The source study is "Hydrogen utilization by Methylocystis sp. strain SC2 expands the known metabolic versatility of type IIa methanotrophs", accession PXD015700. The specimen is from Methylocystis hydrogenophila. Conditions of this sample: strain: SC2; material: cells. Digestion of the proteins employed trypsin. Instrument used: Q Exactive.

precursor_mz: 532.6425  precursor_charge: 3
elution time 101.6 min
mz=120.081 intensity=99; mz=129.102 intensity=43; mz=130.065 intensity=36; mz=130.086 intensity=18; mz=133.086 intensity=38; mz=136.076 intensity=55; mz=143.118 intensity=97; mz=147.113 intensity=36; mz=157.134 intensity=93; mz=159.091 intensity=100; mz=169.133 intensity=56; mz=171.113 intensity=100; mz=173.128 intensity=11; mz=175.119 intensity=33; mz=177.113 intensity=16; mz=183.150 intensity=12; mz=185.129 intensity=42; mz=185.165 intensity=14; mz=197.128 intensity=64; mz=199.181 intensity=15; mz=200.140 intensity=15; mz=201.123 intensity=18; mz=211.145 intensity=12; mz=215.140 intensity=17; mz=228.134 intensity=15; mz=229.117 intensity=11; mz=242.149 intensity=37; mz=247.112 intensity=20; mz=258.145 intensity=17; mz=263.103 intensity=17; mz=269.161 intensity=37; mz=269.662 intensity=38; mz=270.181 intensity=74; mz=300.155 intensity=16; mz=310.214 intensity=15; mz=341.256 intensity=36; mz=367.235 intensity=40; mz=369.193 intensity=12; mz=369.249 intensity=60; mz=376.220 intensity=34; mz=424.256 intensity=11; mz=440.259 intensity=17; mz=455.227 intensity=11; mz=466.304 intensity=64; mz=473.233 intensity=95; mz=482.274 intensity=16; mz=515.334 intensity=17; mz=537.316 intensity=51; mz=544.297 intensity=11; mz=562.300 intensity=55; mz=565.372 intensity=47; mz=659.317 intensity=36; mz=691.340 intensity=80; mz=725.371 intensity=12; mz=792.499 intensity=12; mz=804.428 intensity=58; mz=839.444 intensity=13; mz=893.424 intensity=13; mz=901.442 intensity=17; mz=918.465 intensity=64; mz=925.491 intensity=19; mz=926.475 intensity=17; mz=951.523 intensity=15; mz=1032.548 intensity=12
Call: IGVVPVINLEWTQK
P(correct): 0.99
Precursor error: -1.6 ppm | Matched intensity: 52% | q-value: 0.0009 | Neutral mass: 1594.906 Da
Peaks accounted for:
m/z 147.113: y1 +K
m/z 376.220: y3 +TQ
m/z 562.300: y4 +W
m/z 691.340: y5 +E
m/z 804.428: y6 +L
m/z 918.465: y7 +N
m/z 171.113: b2 +IG
m/z 270.181: b3 +V
m/z 369.249: b4 +V
m/z 466.304: b5 +P
m/z 565.372: b6 +V
m/z 792.499: b8 +IN
m/z 129.102: y1-H2O
m/z 130.086: y1-NH3
m/z 258.145: y2-NH3
m/z 901.442: y7-NH3
m/z 143.118: a2
m/z 341.256: a4
m/z 169.133: internal-VP-CO
m/z 197.128: internal-VP
m/z 200.140: internal-IN-CO
m/z 228.134: internal-IN
m/z 310.214: internal-PVI
m/z 424.256: internal-PVIN
m/z 159.091: Imm-W